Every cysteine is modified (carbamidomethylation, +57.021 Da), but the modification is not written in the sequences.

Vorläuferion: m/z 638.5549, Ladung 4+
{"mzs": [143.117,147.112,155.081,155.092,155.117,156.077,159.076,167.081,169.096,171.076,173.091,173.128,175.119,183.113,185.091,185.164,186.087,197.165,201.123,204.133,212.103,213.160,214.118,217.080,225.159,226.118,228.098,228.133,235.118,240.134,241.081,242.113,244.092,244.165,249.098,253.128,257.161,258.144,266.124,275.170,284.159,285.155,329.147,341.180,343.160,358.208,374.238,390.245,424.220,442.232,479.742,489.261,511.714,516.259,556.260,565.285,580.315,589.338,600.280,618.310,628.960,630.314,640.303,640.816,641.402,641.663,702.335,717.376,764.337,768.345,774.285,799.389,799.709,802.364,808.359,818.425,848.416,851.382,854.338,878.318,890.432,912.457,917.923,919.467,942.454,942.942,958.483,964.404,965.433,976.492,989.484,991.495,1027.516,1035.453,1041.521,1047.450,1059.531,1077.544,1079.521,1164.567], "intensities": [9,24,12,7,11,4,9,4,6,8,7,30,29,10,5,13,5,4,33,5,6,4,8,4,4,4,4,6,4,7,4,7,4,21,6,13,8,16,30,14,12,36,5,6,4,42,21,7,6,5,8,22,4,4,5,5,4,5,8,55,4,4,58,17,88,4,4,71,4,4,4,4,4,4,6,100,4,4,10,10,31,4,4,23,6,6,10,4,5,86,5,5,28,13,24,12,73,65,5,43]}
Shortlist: unidentified

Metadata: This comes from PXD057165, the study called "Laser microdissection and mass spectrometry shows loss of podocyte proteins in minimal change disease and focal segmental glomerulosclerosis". The material is from Homo sapiens. Observational proteomic study comparing podocyte proteins in laser-microdissected glomeruli from kidney biopsies of adults with minimal change disease and primary focal segmental glomerulosclerosis against membranous nephropathy (proteinuric control) and time-zero kidney transplant biopsies (nonproteinuric control). Each case was processed and analysed separately by label-free LC-MS/MS. Conditions of this sample: material: kidney glomeruli (laser-microdissected, FFPE biopsy); clinical group: membranous nephropathy. The digest was prepared with trypsin. Recorded on Q Exactive.